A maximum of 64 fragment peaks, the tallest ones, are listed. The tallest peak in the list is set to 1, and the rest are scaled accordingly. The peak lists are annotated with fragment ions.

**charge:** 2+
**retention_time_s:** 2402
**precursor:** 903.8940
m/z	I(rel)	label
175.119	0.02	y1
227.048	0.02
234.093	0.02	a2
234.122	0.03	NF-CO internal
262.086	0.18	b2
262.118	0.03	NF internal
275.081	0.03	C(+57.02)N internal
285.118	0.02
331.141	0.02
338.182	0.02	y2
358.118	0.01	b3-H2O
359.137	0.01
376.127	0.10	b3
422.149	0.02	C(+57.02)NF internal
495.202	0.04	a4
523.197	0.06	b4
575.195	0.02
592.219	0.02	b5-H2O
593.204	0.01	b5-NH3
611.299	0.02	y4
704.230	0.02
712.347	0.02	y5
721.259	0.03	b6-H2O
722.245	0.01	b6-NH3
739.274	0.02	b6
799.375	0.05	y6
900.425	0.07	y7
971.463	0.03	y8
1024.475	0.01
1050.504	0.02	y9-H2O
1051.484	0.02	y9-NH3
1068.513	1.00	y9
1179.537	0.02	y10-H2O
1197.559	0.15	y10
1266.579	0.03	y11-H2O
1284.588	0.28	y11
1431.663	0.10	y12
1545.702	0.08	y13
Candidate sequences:
* TC(+57.02)NFSEPATSTC(+57.02)IYR (prob. 99%)
PTMs: carbamidomethylation on C2 and carbamidomethylation on C12
Theoretical neutral mass: 1805.7713 Da
Bonds covered: 12 of 14
Protein: DNA-directed RNA polymerase subunit (SMACR_08817, A0A8S8ZF49)
Protein positions: 50-64
Precursor neutral mass: 1805.773 Da

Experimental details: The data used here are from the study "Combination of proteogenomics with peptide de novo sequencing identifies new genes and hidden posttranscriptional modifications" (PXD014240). The sample derives from Sordaria macrospora. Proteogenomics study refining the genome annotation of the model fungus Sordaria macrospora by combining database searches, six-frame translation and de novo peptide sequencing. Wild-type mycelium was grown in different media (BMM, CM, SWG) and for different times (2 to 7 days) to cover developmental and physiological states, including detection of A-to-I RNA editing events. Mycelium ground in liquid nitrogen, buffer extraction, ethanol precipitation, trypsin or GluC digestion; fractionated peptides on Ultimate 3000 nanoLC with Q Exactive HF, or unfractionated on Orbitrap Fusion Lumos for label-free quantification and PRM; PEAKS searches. Protease: trypsin.